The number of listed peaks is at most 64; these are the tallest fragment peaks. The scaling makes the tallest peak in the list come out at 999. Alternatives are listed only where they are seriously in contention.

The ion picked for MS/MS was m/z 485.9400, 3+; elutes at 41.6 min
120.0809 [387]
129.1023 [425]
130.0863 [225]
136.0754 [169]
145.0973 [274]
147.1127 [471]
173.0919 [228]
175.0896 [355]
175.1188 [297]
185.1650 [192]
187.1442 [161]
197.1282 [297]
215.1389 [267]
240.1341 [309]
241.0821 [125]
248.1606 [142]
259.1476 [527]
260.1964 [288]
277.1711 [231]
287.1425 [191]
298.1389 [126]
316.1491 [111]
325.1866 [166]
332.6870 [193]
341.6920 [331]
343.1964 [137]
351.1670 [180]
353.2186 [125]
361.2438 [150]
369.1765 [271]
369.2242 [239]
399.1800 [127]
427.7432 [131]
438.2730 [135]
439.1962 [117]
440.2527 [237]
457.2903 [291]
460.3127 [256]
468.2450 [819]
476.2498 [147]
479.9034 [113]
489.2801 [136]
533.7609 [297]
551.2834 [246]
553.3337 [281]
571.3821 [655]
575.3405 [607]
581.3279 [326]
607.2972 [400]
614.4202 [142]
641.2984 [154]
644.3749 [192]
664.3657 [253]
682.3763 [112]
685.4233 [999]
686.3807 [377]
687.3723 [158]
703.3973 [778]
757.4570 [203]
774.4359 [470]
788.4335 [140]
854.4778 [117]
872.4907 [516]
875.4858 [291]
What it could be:
1. (pyro)-QKEVITAQDTVIK (99%)
Modified residues: cyclisation to pyroglutamate on the N-terminus | Molecular formula: C64H110N16O22 | Monoisotopic mass: 1454.7981 Da | Error: +0.1 ppm | Share of listed intensity explained: 42% | Bond coverage: 10 of 12 | From protein: Structural maintenance of chromosomes protein 2 (SMC2, O95347) | Taxon: Homo sapiens
Peak identities:
120.0809 [387] (?)
129.1023 [425] (y1-H2O+)
130.0863 [225] (y1-NH3+)
136.0754 [169] (?)
145.0973 [274] (?)
147.1127 [471] (y1+)
173.0919 [228] (?)
175.0896 [355] (?)
175.1188 [297] (?)
185.1650 [192] (?)
187.1442 [161] (?)
197.1282 [297] (?)
215.1389 [267] (?)
240.1341 [309] (b2+)
241.0821 [125] (?)
248.1606 [142] (?)
259.1476 [527] (?)
260.1964 [288] (y2+)
277.1711 [231] (?)
287.1425 [191] (?)
298.1389 [126] (DTV-H2O internal)
316.1491 [111] (DTV internal)
325.1866 [166] (?)
332.6870 [193] (b6-H2O++)
341.6920 [331] (b6++)
343.1964 [137] (y6-H2O++)
351.1670 [180] (b3-H2O+)
353.2186 [125] (?)
361.2438 [150] (?)
369.1765 [271] (b3+)
369.2242 [239] (?)
399.1800 [127] (?)
427.7432 [131] (?)
438.2730 [135] (?)
439.1962 [117] (?)
440.2527 [237] (a4+)
457.2903 [291] (?)
460.3127 [256] (y4+)
468.2450 [819] (b4+)
476.2498 [147] (?)
479.9034 [113] (?)
489.2801 [136] (?)
533.7609 [297] (?)
551.2834 [246] (?)
553.3337 [281] (a5+)
571.3821 [655] (?)
575.3405 [607] (y5+)
581.3279 [326] (b5+)
607.2972 [400] (?)
614.4202 [142] (?)
641.2984 [154] (?)
644.3749 [192] (?)
664.3657 [253] (b6-H2O+)
682.3763 [112] (b6+)
685.4233 [999] (?)
686.3807 [377] (?)
687.3723 [158] (?)
703.3973 [778] (y6+)
757.4570 [203] (?)
774.4359 [470] (y7+)
788.4335 [140] (?)
854.4778 [117] (?)
872.4907 [516] (?)
875.4858 [291] (y8+)

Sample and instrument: Source organism: Homo sapiens. Protein digestion was performed with trypsin. The fragmentation method was HCD.